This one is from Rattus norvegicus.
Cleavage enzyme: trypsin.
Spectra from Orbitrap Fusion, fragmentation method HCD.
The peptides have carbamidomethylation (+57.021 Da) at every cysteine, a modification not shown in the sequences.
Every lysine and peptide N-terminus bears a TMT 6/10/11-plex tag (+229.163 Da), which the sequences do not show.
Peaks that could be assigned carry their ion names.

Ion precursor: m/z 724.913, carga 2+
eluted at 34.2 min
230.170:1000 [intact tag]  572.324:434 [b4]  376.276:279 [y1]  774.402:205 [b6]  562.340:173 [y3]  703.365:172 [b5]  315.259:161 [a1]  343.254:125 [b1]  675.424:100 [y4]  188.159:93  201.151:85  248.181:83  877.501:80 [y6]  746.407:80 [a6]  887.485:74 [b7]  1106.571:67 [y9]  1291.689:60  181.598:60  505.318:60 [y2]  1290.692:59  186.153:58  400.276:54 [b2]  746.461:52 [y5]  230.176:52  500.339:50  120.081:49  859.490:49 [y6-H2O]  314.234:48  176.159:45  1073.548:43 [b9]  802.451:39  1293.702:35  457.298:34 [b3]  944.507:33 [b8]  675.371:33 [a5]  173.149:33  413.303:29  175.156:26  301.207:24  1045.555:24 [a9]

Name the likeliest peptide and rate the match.
LGGDMALGEK, 0.99

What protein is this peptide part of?
AHNAK nucleoprotein 2 (Ahnak2, A0A8I6AAE1), residues 3806 to 3815.